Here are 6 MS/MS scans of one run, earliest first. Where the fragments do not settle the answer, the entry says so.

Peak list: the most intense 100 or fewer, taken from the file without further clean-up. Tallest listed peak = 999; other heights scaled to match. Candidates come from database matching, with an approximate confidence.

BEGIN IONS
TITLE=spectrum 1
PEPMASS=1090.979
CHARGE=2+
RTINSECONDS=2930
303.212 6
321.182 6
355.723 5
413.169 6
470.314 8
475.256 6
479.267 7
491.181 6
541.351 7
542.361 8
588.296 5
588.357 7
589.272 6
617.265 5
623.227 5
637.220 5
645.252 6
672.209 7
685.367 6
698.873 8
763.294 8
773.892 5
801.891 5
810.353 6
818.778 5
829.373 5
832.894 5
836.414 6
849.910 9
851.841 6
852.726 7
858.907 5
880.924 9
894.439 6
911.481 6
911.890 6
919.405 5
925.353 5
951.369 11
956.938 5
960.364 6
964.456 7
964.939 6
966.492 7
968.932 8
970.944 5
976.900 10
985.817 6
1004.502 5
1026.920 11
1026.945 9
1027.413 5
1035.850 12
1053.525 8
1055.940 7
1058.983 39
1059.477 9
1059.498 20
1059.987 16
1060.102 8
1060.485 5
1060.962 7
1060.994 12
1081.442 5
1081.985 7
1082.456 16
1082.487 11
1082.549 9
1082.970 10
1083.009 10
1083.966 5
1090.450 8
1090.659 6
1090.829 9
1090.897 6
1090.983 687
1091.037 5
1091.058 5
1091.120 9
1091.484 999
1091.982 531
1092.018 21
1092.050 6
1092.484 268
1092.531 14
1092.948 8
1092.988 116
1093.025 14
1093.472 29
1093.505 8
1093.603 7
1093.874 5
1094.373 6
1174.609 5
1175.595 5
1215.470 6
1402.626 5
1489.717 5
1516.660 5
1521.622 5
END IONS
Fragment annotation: 303.212 y2, 475.256 y4, 588.357 y5, 966.492 y9, 1174.609 y11, 832.894 y15^2, 970.944 y17^2, 763.294 b6, 1215.470 b10, 1026.945 y18-17^2, 1058.983 precursor-64^2, 1081.985 precursor-18^2, 1082.456 precursor-17^2, 1090.983 precursor^2, 1059.477 precursor-64^2 isotope, 1059.987 precursor-64^2 2nd isotope, 1060.485 precursor-64^2 3rd isotope, 1082.487 precursor-18^2 isotope
Best match: [Gln->pyro-Glu]-QEFEVM[Oxidation]EDHAGTYGLGDRK [probable]
Backbone bonds with an ion: 8 of 18
Protein match: Microtubule-associated protein tau (MAPT, P10636)

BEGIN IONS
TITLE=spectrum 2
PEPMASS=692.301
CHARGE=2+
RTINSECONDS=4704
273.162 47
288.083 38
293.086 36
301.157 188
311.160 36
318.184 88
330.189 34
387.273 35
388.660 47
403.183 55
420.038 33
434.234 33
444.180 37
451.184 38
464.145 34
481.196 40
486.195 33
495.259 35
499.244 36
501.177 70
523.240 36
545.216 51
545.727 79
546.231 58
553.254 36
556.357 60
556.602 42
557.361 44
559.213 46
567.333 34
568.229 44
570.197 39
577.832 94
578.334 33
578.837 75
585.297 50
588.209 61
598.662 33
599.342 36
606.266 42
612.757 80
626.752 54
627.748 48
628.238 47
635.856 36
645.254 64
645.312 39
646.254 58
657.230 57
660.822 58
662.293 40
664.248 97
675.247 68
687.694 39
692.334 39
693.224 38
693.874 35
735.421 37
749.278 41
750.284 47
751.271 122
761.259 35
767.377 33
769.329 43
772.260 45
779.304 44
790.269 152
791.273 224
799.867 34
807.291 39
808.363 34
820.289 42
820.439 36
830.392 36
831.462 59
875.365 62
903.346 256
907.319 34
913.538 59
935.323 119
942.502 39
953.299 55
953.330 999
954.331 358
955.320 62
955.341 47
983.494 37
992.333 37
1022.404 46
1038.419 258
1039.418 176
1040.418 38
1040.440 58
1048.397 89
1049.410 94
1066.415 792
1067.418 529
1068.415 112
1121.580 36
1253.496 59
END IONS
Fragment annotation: 318.184 y2, 664.248 b6, 751.271 b7, 953.330 b9, 1066.415 b10, 820.289 b8-18, 935.323 b9-18, 1048.397 b10-18, 1038.419 a10, 403.183 internal SSDI, 464.145 internal DC[Propionamide]SS, 501.177 internal PGGDC[Propionamide], 588.209 internal PGGDC[Propionamide]S, 954.331 b9 isotope, 955.341 b9 2nd isotope, 1039.418 a10 isotope, 1040.418 a10 2nd isotope, 1067.418 b10 isotope, 1068.415 b10 2nd isotope
Best match: YPGGDC[Propionamide]SSDIWI [probable]
Backbone bonds with an ion: 4 of 11
Protein match: Methanethiol oxidase (SELENBP1, Q13228)

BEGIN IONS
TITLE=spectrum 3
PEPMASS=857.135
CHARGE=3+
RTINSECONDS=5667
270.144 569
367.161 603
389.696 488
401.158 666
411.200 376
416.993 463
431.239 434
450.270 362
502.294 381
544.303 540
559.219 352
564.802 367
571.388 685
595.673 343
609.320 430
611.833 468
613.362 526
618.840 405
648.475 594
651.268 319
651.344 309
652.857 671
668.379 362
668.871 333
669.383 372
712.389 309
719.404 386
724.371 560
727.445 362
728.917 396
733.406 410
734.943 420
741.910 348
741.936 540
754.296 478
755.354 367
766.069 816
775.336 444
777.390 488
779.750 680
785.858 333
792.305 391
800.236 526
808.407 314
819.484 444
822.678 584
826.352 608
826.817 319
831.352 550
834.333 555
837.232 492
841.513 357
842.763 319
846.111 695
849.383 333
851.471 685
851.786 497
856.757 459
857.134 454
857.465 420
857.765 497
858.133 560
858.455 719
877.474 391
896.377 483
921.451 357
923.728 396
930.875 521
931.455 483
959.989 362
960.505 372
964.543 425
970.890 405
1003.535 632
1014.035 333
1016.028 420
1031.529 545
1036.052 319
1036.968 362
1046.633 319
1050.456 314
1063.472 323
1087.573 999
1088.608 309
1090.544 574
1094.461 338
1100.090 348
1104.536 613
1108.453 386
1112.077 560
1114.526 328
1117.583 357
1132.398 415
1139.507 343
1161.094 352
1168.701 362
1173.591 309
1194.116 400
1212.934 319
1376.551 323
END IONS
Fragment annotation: 1087.573 y9, 544.303 y9^2, 668.379 b12^2, 741.910 b13^2, 877.474 b15^2, 1112.077 b19^2, 609.320 y10-17^2, 733.406 b13-17^2, 851.471 precursor-17^3, 857.134 precursor^3, 857.465 precursor^3 isotope
Best match: LSQERPGVLLNQFPC[Propionamide]ENLLTVK [uncertain]

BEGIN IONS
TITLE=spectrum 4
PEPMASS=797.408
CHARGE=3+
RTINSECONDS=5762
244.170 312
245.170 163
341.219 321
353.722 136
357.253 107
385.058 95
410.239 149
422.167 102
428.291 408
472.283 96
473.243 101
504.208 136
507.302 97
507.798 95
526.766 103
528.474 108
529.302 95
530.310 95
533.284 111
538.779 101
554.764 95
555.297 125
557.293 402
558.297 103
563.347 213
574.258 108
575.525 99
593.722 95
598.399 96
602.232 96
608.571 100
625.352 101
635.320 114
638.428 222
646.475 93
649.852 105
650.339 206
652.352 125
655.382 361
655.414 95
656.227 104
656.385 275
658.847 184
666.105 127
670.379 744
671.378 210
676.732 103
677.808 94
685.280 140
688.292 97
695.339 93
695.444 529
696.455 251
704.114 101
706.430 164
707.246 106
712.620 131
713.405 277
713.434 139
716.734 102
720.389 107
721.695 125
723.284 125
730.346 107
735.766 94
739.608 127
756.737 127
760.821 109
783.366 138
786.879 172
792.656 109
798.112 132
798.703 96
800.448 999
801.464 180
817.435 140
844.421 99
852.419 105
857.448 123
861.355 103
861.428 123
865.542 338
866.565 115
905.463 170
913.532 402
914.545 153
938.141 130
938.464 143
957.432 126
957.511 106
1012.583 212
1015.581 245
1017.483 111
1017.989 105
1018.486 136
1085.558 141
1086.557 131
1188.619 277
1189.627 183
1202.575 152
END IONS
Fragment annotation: 244.170 y2, 357.253 y3, 598.399 y5, 713.434 y6, 800.448 y7, 913.532 y8, 1188.619 y10, 658.847 y11^2, 721.695 y18^3, 341.219 b3, 557.293 b5, 670.379 b6, 844.421 b7, 1202.575 b10, 649.852 y11-18^2, 650.339 y11-17^2, 852.419 y14-17^2, 529.302 a5, 558.297 b5 isotope, 671.378 b6 isotope, 1189.627 y10 isotope
Best match: NLITDIC[Propionamide]TEQC[Propionamide]TLSDQLLPK [secure]
Backbone bonds with an ion: 13 of 19
Protein match: Nck-associated protein 1 (NCKAP1, Q9Y2A7)

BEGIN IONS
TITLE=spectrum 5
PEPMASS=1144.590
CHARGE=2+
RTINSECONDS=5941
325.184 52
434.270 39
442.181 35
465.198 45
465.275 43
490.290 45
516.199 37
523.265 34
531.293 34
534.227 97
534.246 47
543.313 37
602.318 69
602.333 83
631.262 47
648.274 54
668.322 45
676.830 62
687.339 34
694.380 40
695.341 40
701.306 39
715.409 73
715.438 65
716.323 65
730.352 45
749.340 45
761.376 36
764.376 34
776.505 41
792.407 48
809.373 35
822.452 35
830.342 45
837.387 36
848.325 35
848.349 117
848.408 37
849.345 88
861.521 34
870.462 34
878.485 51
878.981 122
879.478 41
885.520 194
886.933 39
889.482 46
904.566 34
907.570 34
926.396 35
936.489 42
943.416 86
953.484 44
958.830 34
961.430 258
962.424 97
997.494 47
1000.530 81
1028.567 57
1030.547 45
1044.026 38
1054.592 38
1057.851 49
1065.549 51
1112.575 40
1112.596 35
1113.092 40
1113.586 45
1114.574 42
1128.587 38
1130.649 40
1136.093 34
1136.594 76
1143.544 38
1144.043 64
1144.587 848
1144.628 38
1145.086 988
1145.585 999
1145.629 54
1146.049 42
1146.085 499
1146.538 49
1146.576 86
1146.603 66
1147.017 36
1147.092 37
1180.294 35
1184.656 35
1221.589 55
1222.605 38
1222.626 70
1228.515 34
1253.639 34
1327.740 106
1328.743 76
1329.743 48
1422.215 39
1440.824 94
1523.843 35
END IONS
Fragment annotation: 531.293 y5, 602.318 y6, 715.409 y7, 885.520 y9, 1327.740 y13, 1440.824 y14, 878.485 y17^2, 701.306 b7, 848.349 b8, 961.430 b9, 1112.596 y11-17, 516.199 b5-17, 830.342 b8-18, 943.416 b9-18, 1136.093 precursor-17^2, 1144.587 precursor^2, 849.345 b8 isotope, 1136.594 precursor-17^2 isotope, 1145.086 precursor^2 isotope, 1145.585 precursor^2 2nd isotope, 1146.085 precursor^2 3rd isotope, 1328.743 y13 isotope, 1329.743 y13 2nd isotope
Best match: TQTSDPAM[Oxidation]LPTMIGLLAEAGVR [probable]
Backbone bonds with an ion: 8 of 21
Protein match: D-3-phosphoglycerate dehydrogenase (PHGDH, O43175)

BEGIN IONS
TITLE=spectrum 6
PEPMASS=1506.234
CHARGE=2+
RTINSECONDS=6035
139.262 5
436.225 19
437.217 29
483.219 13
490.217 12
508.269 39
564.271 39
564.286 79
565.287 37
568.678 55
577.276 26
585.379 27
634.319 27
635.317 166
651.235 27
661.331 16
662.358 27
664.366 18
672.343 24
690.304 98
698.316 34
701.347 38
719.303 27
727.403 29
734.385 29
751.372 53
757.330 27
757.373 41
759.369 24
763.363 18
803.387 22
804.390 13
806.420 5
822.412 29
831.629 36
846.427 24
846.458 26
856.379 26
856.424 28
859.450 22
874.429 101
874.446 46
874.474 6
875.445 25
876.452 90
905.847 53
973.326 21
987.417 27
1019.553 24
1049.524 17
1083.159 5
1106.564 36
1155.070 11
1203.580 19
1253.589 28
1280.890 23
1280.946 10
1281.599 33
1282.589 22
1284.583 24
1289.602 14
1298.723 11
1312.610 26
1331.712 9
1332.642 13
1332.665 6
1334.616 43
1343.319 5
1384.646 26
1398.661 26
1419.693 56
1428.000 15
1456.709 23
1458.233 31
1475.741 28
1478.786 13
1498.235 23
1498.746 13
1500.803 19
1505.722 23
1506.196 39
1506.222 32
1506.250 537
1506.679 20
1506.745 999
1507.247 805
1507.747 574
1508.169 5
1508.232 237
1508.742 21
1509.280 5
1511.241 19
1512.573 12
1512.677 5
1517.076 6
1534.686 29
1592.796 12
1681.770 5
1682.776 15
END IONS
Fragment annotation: 436.225 y4, 564.286 y6, 635.317 y7, 734.385 y8, 1332.665 y14, 1419.693 y15, 1534.686 y16, 1681.770 y17, 1456.709 y29^2, 690.304 b7, 803.387 b8, 874.429 b9, 1592.796 b15, 701.347 y15-18^2, 856.424 b9-18, 1506.250 precursor^2, 565.287 y6 isotope, 804.390 b8 isotope, 1506.745 precursor^2 isotope, 1507.247 precursor^2 2nd isotope, 1507.747 precursor^2 3rd isotope
Best match: VSM[Oxidation]ELGGLAPFIVFDSANVDQAVAGAMASK [probable]
Backbone bonds with an ion: 12 of 29
Protein match: Succinate-semialdehyde dehydrogenase, mitochondrial (ALDH5A1, P51649)

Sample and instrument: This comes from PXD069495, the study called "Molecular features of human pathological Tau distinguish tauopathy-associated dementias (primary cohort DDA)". organism=Homo sapiens. Proteins were subjected to digestion with trypsin. MS used: timsTOF Pro.